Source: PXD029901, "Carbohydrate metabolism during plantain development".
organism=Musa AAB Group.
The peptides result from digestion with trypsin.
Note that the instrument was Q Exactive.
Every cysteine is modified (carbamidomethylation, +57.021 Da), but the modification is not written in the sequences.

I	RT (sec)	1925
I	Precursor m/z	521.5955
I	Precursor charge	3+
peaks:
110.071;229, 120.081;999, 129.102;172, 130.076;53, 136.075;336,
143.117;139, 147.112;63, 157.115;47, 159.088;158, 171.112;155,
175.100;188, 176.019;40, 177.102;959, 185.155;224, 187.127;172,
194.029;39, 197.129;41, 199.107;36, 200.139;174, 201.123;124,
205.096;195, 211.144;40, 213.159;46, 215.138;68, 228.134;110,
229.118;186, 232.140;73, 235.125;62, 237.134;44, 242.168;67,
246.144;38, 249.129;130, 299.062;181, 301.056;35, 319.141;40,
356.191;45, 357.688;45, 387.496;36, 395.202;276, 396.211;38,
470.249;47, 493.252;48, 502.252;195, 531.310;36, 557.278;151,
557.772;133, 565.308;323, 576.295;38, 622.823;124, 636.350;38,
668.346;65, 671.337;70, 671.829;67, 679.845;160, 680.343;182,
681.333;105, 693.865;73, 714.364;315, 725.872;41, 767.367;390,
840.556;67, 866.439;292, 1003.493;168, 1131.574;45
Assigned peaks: y2 +GR 232.140, y3 +Y 395.202, y5 +GL 565.308, y6 +D 680.343, y7 +S 767.367, y8 +V 866.439, y9 +H 1003.493, y9++ 502.252, y10 +Q 1131.574, y11++ +L 622.823, y12++ +N 679.845, b2 +GF 205.096, b3 +N 319.141, y9-H2O++ 493.252, y10-H2O++ 557.278, y10-NH3++ 557.772, y12-NH3++ 671.337, a2 177.102, GL-CO internal 143.117, GL internal 171.112, NL-CO internal 200.139, NL internal 228.134, HV internal 237.134, NLQ internal 356.191, imm(H) 110.071, imm(F) 120.081, imm(Y) 136.075
Best candidate: GFNLQHVSDGLYGR
Assignment confidence: 0.99
Next best: -
Modifications: none | Chemical formula: C69H103N21O21 | Monoisotopic mass: 1561.7637 Da | Error: +0.6 ppm | Share of listed intensity explained: 65% | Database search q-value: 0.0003 | Measured neutral mass: 1561.765 Da | Stretches of unproven order: G1-F2, G10-L11, G13-R14